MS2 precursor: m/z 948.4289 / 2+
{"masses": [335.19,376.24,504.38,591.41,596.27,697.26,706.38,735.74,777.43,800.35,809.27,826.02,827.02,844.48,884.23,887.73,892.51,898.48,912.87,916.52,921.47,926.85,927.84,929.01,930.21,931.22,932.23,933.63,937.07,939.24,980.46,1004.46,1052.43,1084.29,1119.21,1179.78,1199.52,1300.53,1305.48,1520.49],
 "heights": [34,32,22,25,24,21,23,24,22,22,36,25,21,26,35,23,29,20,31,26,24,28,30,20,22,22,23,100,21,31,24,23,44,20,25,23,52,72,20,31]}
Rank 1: DYFGLTFC[+57.0215]DADSQK[+229.1629]
Certainty: 90%
Runners-up: none
Modifications: carbamidomethylation on C8 and a TMT 6/10/11-plex tag on K14
Chemical formula: C81[13C]4H123N18[15N]O28S
Theoretical neutral mass: 1894.8610 Da
Mass error: -9.4 ppm
Backbone bonds with an ion: 11 of 13
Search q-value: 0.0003
Residues the ladder does not order: D1-Y2, G4-L5
Explained peaks:
* 1300.53 = y9
* 1199.52 = y8
* 1052.43 = y7
* 809.27 = y12²⁺
* 376.24 = y1
* 939.24 = parent-H2O²⁺
* 1520.49 = b13
* 892.51 = y6
* 844.48 = b7
* 591.41 = y3
* 735.74 = y11²⁺
* 596.27 = b5
* 706.38 = y4
* 1004.46 = b8
* 777.43 = y5
* 800.35 = y12-H2O²⁺
* 504.38 = y2
* 697.26 = b6
* 1305.48 = b11

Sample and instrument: Biological source: Homo sapiens. The proteins had been digested by trypsin. Instrument: Orbitrap Fusion; fragmentation: CID. Fragment m/z values are accurate only to about 0.5.